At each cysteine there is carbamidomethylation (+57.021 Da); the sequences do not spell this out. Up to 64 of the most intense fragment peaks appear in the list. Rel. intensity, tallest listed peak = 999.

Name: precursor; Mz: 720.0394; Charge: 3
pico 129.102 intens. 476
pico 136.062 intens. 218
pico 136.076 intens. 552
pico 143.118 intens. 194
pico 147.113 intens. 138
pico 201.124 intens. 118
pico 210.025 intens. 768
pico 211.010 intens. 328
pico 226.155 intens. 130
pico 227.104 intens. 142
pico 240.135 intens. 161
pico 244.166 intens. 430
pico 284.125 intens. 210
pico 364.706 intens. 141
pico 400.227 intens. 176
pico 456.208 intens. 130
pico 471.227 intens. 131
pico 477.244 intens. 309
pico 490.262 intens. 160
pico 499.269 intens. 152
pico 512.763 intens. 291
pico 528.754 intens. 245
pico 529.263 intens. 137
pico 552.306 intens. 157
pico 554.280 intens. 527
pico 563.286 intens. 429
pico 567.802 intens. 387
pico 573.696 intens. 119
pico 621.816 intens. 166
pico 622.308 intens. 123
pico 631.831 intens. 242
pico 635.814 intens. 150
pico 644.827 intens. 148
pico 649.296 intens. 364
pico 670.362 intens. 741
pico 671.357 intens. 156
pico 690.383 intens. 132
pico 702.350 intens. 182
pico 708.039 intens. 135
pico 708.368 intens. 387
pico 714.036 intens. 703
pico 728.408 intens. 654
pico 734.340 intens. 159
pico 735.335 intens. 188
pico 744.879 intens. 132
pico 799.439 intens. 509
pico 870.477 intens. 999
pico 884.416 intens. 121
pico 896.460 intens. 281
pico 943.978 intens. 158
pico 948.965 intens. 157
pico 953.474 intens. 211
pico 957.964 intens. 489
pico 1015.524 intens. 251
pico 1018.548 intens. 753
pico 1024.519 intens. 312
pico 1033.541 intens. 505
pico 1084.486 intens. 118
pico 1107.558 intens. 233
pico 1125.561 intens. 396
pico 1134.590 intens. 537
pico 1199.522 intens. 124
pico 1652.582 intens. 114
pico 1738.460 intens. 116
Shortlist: {"LQRGGSAPEGATYAAPRGSSPK": "90%"}
Modifications: none
Formula: C91H148N30O31
Calculated monoisotopic mass: 2157.0927 Da
Explained intensity: 66%
Protein match: Catenin delta-2 (CTNND2, Q9UQB3)
Protein positions: 280-301
Species: Homo sapiens
Measured neutral mass: 2157.096 Da
Order taken from the database: L1-A7, P8-E9, P16-S20
Fragment ions: y1 147.113, y2 244.166, y7 728.408, y7++ 364.706, y8 799.439, y8++ 400.227, y9 870.477, y10 1033.541, y11 1134.590, y11++ 567.802, y13++ 631.831, y15++ 744.879, b7 670.362, b9 896.460, b10 953.474, b10++ 477.244, b11 1024.519, b11++ 512.763, b12 1125.561, b12++ 563.286, b13++ 644.827, b20++ 957.964, y1-H2O 129.102, y2-H2O 226.155, y10-H2O 1015.524, b12-H2O 1107.558, b12-H2O++ 554.280, b13-H2O++ 635.814, b20-H2O++ 948.965, precursor-H2O+++ 714.036, internal PE 227.104, internal AAP 240.135, internal PEG 284.125, internal PEGAT 456.208, Y immonium 136.076

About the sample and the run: Origin (species): Homo sapiens. The sample: material: brain; extract: sarkosyl-insoluble fraction; clinical group: Parkinson's disease; method: label-free LC-MS/MS, Q Exactive Plus. Cleavage enzyme: trypsin. Peptides were fragmented with HCD.